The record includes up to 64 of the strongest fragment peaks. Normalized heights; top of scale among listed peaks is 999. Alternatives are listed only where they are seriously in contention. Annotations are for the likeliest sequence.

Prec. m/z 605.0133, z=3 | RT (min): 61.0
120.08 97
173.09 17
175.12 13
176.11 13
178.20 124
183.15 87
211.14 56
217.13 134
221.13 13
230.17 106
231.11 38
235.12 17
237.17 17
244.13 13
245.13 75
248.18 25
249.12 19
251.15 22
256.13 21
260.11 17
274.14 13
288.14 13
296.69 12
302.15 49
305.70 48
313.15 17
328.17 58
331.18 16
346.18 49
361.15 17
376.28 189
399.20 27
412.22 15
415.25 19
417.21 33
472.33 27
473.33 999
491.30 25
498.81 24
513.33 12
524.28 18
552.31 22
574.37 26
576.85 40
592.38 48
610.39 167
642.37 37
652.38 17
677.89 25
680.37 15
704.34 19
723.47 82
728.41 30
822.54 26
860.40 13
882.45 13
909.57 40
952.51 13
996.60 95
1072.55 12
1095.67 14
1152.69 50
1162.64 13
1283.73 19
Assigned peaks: 376.28 is y1 +K(+229.16); 473.33 is y2 +P; 237.17 is y2^2; 610.39 is y3 +H; 305.70 is y3^2; 723.47 is y4 +I; 822.54 is y5 +V; 909.57 is y6 +S; 996.60 is y7 +S; 498.81 is y7^2; 1095.67 is y8 +V; 1152.69 is y9 +G; 576.85 is y9^2; 1283.73 is y10 +M; 642.37 is y10^2; 677.89 is y11^2 +A; 728.41 is y12^2 +T; 211.14 is b2 +LP; 592.38 is y3-18; 1072.55 is b11-18; 183.15 is a2; 173.09 is internal TA; 217.13 is internal PF-28; 221.13 is internal FT-28; 231.11 is internal FT-18; 235.12 is internal HP; 244.13 is internal GVS; 245.13 is internal PF; 249.12 is internal FT; 251.15 is internal IH; 256.13 is internal VSS-18; 260.11 is internal AMG; 274.14 is internal VSS; 288.14 is internal MGV; 328.17 is internal PFT-18; 346.18 is internal PFT; 361.15 is internal TAMG; 417.21 is internal PFTA; 120.08 is F immonium; 230.17 is whole tag
Proposed peptide: LPFTAMGVSSVIHPK(+229.16) (99%)
Monoisotopic mass: 1812.0171 Da
Precursor error: +0.6 ppm
Bonds covered: 13 of 14
From protein: Oxygen-dependent coproporphyrinogen-III oxidase, mitochondrial (Cpox, P36552)
Neutral mass: 1812.018 Da

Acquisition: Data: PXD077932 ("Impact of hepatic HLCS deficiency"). The sample originates from Mus musculus. The sample: run type: fraction series; material: liver; genotype: Hlcs floxed; time: 24 h fasted; tmt mix: eGFP-injected control and iCre-injected Hlcs liver knockout; fraction: 11. The proteins were cleaved with trypsin. Instrument: Orbitrap Fusion Lumos; fragmentation: HCD.